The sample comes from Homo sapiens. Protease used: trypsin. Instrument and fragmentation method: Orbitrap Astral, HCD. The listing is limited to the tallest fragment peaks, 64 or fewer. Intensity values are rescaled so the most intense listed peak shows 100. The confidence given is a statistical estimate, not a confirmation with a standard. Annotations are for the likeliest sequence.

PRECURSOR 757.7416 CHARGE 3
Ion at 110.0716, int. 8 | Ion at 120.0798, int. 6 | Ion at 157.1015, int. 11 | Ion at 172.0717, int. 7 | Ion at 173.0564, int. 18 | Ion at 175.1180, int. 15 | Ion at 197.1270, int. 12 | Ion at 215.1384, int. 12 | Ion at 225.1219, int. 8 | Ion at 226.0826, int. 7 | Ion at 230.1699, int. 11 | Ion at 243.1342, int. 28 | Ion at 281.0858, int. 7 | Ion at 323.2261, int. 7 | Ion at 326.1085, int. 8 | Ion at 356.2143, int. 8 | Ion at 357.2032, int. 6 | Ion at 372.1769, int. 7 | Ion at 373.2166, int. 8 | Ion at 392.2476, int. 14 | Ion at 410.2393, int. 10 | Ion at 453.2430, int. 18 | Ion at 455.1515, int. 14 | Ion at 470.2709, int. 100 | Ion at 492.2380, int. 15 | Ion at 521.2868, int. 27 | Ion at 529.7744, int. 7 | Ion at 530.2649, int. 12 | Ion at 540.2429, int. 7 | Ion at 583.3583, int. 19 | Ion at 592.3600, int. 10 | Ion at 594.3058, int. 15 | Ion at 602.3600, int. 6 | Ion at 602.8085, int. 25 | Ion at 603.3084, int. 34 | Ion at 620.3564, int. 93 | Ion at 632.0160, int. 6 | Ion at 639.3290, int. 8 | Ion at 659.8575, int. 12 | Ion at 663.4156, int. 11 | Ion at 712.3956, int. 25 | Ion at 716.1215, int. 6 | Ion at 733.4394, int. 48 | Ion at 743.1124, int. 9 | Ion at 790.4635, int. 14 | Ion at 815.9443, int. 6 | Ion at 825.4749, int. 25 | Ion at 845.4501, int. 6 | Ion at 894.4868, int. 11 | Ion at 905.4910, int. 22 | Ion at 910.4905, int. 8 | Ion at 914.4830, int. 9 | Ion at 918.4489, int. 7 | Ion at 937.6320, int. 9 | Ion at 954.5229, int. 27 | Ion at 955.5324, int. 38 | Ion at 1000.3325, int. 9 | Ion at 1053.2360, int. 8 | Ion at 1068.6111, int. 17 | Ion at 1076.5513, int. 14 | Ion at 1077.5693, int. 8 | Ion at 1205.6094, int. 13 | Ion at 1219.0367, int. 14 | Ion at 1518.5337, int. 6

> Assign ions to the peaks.
175.1180 y1 +R, 373.2166 y3 +PT, 470.2709 y4 +P, 583.3583 y5 +I, 712.3956 y6 +E, 825.4749 y7 +I, 954.5229 y8 +E, 392.2476 b1 +[+304.2071]-S, 521.2868 b2 +E, 620.3564 b3 +V, 733.4394 b4 +I, 790.4635 b5 +G, 905.4910 b6 +D, 1076.5513 b8 +GN, 453.2430 y4-NH3, 592.3600 a3, 172.0717 int GN, 173.0564 int GD, 215.1384 int IE-CO, 225.1219 int IE-H2O, 243.1342 int IE, 356.2143 int IEI, 372.1769 int EIE

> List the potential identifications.
  [+304.2071]-SEVIGDGNQIEIEIPPTR (prob. 99%)

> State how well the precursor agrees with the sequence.
The theoretical m/z is 757.7432, which gives an error of -2.2 ppm.

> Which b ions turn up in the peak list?
b1, b2, b3, b4, b5, b6 and b8.